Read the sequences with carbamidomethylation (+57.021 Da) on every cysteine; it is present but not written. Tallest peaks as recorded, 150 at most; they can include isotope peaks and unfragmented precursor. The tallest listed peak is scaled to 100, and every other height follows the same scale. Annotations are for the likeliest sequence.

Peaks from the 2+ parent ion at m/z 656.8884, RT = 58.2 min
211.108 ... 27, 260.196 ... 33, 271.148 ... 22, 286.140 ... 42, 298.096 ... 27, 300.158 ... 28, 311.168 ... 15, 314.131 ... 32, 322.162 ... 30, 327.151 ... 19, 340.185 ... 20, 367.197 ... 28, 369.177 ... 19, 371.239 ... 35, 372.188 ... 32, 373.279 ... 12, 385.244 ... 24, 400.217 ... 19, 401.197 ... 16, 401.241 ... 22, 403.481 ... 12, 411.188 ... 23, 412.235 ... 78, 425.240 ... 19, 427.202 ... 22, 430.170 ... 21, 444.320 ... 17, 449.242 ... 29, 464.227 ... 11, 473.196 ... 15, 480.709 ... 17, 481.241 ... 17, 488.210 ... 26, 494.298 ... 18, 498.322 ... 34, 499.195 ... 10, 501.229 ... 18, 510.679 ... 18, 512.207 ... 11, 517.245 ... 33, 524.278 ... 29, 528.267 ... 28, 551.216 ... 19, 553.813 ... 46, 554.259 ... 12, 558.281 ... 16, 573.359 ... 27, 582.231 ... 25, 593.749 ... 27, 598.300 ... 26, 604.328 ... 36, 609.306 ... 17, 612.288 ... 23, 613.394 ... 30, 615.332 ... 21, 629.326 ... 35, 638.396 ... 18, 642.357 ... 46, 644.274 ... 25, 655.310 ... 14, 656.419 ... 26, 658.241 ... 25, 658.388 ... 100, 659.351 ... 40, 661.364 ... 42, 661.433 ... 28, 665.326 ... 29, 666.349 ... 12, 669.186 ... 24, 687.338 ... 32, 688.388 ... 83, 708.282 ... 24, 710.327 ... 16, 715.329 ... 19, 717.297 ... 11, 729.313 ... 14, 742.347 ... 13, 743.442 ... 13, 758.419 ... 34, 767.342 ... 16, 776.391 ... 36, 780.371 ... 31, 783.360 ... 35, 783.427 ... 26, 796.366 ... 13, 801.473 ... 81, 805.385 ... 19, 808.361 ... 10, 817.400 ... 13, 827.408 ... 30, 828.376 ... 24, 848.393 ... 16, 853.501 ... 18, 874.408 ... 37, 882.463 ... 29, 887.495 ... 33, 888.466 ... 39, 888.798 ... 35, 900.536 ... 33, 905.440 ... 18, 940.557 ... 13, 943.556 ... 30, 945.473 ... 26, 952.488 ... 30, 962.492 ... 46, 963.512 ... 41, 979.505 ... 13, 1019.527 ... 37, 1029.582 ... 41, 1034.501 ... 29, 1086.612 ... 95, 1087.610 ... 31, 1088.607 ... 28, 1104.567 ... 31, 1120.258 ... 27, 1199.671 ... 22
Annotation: 260.196 y2, 373.279 y3, 444.320 y4, 573.359 y5, 688.388 y6, 801.473 y7, 401.241 y7^2+, 900.536 y8, 1029.582 y9, 1086.612 y10, 1199.671 y11, 494.298 b5-H2O, 1087.610 y10 M+1, 1088.607 y10 M+2
Sequence: LLGEVLDEALLK 99%
Calculated mass: 1311.7650 Da
Precursor mass error: -2.1 ppm
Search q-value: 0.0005
Neutral mass: 1311.762 Da
Order not shown by the fragments: L11-K12

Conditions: Organism(s): Arabidopsis thaliana. The sample: extract: IgG bead affinity purification, in-gel tryptic digest. Digestion was done with trypsin. The measurements were made on maXis.